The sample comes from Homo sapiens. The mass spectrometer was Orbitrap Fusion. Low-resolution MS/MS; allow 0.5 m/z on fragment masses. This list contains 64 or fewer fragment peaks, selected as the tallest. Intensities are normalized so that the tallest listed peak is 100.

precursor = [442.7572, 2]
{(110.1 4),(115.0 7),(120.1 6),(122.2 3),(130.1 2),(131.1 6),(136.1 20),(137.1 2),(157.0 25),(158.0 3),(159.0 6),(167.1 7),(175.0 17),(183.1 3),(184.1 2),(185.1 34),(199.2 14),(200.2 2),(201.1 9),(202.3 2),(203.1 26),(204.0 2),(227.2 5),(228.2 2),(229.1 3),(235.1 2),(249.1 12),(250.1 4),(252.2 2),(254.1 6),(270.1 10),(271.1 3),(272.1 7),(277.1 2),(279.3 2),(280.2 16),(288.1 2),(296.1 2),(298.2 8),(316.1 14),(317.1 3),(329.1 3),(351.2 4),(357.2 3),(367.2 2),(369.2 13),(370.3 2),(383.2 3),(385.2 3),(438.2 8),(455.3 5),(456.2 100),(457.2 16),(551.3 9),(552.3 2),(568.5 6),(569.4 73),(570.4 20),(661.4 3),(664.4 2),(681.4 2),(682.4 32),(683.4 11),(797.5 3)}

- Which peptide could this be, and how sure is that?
  SDLLSAIR(+10.01) - firm

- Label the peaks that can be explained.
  {"456.2": "y4", "569.4": "y5", "185.1": "y1", "682.4": "y6", "203.1": "b2", "570.4": "y5+i", "175.0": "a2", "280.2": "y2-H2O", "457.2": "y4+i", "316.1": "b3", "369.2": "y3", "683.4": "y6+i", "551.3": "y5-H2O", "438.2": "y4-H2O", "167.1": "y1-H2O", "351.2": "y3-H2O", "797.5": "y7", "288.1": "a3", "664.4": "y6-H2O", "370.3": "y3+i"}

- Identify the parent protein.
  Actin-binding protein WASF2 (WASF2, Q9Y6W5), residues 438 to 445.

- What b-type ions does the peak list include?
  b2 and b3.